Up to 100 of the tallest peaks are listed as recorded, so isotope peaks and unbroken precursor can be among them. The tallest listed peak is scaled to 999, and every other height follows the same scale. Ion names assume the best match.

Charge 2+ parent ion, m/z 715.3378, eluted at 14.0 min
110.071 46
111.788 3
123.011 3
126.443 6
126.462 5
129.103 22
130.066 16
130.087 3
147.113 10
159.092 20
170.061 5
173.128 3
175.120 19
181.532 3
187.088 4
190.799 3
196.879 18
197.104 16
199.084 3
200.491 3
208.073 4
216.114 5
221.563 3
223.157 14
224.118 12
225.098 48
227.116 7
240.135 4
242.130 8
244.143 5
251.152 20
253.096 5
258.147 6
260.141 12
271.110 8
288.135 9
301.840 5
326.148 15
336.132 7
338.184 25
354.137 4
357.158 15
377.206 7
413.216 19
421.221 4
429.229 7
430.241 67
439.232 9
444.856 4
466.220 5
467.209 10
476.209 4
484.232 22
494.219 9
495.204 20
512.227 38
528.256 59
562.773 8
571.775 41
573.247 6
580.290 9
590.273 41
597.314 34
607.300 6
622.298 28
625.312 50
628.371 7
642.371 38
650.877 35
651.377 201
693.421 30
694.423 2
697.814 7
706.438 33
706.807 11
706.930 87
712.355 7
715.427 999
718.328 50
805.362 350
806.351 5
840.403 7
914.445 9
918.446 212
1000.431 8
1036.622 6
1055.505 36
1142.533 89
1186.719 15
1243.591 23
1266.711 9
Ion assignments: 110.07: H immonium | 159.09: W immonium | 175.12: y1 | 197.10: internal-SH-CO | 223.16: internal-HL-CO | 225.10: internal-SH | 251.15: internal-HL | 260.14: a2 | 288.14: b2 | 326.15: internal-TSH | 338.18: internal-SHL | 357.16: b3-H2O | 413.22: y4-NH3 | 430.24: y4 | 439.23: internal-TSHL | 484.23: a4 | 494.22: b4-H2O | 512.23: b4 | 528.26: y9 2+ | 562.77: y10-H2O 2+ | 571.78: y10 2+ | 573.25: y5-NH3 | 590.27: y5 | 597.31: a5 | 607.30: b5-H2O | 622.30: y11 2+ | 625.31: b5 | 718.33: y6 | 805.36: y7 | 840.40: b7 | 918.45: y8 | 1000.43: b8 | 1055.51: y9 | 1142.53: y10 | 1243.59: y11
Rank 1: WTSHLSQC(+57.02)PGTR
Probability: 0.99
Elemental formula: C60H92N20O19S; Precursor error: +2.9 ppm; Intensity explained: 45%; From protein: Alpha-galactosidase (SMACR_05810, A0A8S8ZLT1); Protein positions: 152-163; Precursor neutral mass: 1428.661 Da; Residues whose order the peaks leave open: P9-T11

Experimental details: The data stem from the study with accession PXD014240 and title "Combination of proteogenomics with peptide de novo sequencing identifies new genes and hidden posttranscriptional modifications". Organism of origin: Sordaria macrospora. Sample conditions: strain: R19027 (wild type); genotype: wild type; genome: PRJNA391581; material: mycelium; time: 7 days; medium: BMM liquid medium; method: trypsin digestion, pH 8. Proteins were digested with trypsin.